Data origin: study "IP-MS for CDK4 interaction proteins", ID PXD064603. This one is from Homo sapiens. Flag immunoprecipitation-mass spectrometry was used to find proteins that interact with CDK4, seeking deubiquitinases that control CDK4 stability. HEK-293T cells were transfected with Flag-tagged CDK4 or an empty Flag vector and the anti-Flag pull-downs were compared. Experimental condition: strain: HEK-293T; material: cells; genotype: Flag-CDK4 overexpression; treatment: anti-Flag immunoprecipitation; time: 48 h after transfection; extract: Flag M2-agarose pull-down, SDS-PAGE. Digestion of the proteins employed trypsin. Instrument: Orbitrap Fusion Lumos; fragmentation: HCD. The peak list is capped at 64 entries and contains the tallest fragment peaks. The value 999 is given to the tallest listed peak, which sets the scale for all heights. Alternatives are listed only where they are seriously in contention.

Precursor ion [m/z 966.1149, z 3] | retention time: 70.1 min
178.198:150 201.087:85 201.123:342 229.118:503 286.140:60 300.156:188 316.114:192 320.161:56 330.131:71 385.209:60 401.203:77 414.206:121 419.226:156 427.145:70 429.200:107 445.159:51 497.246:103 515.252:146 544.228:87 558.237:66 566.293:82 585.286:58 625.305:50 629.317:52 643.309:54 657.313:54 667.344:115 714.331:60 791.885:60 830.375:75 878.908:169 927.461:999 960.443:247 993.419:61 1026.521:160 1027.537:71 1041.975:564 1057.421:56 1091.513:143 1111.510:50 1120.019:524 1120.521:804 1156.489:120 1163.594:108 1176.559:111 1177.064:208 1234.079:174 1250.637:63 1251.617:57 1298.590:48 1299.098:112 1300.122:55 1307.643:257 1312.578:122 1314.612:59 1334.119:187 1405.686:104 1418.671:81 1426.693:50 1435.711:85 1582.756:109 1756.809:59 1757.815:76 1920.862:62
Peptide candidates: not identified
Observed mass: 2895.323 Da